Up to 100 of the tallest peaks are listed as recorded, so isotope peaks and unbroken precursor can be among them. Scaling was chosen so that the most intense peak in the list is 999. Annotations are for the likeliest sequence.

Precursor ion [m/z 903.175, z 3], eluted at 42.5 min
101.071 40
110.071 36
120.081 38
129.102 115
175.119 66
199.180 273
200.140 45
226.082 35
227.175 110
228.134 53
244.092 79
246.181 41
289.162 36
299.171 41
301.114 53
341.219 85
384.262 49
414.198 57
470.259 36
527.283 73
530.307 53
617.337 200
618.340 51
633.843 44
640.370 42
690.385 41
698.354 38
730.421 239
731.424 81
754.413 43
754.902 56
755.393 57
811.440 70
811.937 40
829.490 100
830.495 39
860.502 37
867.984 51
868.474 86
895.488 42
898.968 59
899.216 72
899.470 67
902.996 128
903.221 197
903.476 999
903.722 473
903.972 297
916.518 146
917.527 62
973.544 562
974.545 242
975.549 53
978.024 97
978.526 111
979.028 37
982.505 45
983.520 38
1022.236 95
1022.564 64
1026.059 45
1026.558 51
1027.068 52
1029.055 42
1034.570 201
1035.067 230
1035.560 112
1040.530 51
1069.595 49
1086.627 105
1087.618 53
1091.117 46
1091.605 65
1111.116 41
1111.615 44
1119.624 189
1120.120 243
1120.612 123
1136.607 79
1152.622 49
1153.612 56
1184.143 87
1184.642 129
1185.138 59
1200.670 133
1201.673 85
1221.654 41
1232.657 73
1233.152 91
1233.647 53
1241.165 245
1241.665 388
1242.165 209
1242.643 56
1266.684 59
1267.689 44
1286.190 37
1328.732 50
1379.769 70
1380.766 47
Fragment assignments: 175.119: y1 +R, 289.162: y2 +N, 530.307: y4 +QI, 617.337: y5 +S, 730.421: y6 +L, 829.490: y7 +V, 916.518: y8 +S, 973.544: y9 +G, 1086.627: y10 +L, 1200.670: y11 +N, 1328.732: y12 +Q, 978.024: y17++, 1034.570: y18++ +L, 1091.117: y19++ +I, 1119.624: y20++ +G, 1184.143: y21++ +E, 1241.165: y22++ +N, 227.175: b2 +LI, 341.219: b3 +N, 470.259: b4 +E, 527.283: b5 +G, 640.370: b6 +I, 1266.684: b11, 633.843: b11++, 1379.769: b12 +I, 690.385: b12++, 754.413: b13++ +Q, 811.440: b14++ +N, 867.984: b15++ +L, 1153.612: b21++, 1069.595: y10-NH3, 1026.059: y18-NH3++, 1111.116: y20-NH3++, 1232.657: y22-NH3++, 199.180: a2, 200.140: IN-CO internal, 226.082: NE-H2O internal, 228.134: IN internal, 244.092: NE internal, 301.114: NEG internal, 414.198: INEG internal, 101.071: imm. Q, 618.340: y5 iso1, 731.424: y6 iso1, 811.937: b14++ iso1, 830.495: y7 iso1, 917.527: y8 iso1, 974.545: y9 iso1, 975.549: y9 iso2, 978.526: y17++ iso1, 979.028: y17++ iso2, 1026.558: y18-NH3++ iso1, 1027.068: y18-NH3++ iso2, 1035.067: y18++ iso1, 1035.560: y18++ iso2, 1111.615: y20-NH3++ iso1, 1120.120: y20++ iso1, 1184.642: y21++ iso1, 1185.138: y21++ iso2, 1201.673: y11 iso1, 1233.152: y22-NH3++ iso1, 1233.647: y22-NH3++ iso2, 1241.665: y22++ iso1, 1242.165: y22++ iso2, 1267.689: b11 iso1, 1380.766: b12 iso1
Match: LINEGILNRENIQNLGSVLSQINR
ID confidence: low, 45%
Could also be: LINEGILNRENLQNLGSVLSQINR [low, 45%]
The sequence fits with Ile and with Leu.
Precursor neutral mass: 2706.503 Da

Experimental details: Species sampled: Akkermansia muciniphila ATCC BAA-835. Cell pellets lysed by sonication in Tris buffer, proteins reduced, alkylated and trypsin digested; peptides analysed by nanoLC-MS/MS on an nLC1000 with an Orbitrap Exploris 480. Recorded for this sample: strain: MucT (ATCC BAA-835); material: cells; medium: basal medium; treatment: vehicle control; time: 21 h. Peptides were produced with trypsin as the protease. Mass spectrometer Orbitrap Exploris 480, fragmentation HCD.